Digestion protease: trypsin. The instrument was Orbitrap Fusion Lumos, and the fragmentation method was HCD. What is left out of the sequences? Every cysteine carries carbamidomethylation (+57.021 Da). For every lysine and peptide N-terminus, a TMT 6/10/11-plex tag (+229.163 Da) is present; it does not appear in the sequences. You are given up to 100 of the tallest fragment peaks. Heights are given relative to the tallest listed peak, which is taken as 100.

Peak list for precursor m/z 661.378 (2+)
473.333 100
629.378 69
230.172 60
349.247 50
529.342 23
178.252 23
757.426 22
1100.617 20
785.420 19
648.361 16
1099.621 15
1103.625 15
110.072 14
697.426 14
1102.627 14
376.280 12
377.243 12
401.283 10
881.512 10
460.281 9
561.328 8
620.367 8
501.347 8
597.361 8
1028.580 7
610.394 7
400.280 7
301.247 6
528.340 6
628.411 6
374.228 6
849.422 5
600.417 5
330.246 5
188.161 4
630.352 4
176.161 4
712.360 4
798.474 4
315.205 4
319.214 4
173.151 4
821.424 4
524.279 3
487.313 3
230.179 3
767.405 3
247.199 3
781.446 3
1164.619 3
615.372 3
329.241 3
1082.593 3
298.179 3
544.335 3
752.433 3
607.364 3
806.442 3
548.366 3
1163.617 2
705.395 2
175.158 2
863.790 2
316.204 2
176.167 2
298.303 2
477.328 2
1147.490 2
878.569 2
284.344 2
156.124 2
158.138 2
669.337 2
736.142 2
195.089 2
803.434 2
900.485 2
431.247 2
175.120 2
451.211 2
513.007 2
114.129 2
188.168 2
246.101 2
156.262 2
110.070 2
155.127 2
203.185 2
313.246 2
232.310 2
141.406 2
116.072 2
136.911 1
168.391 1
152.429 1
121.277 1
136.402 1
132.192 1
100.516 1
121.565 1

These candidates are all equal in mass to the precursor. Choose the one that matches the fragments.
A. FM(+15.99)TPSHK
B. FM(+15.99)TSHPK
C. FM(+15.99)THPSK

Answer: B
Per candidate, the matched b and y ions number 5 for A, 9 for B and 5 for C.

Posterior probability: 0.99
Annotation: 473.33 [y2], 629.38 [prec-CH4SO^2+], 230.17 [cleaved tag], 349.25 [a1], 785.42 [b5-CH4SO], 648.36 [b4-CH4SO], 110.07 [imm(H)], 697.43 [y4], 376.28 [y1], 377.24 [b1], 881.51 [y6-CH4SO], 460.28 [b2-CH4SO], 561.33 [b3-CH4SO], 610.39 [y3], 849.42 [b5], 712.36 [b4], 798.47 [y5], 821.42 [a5], 524.28 [b2], 781.45 [y5-NH3]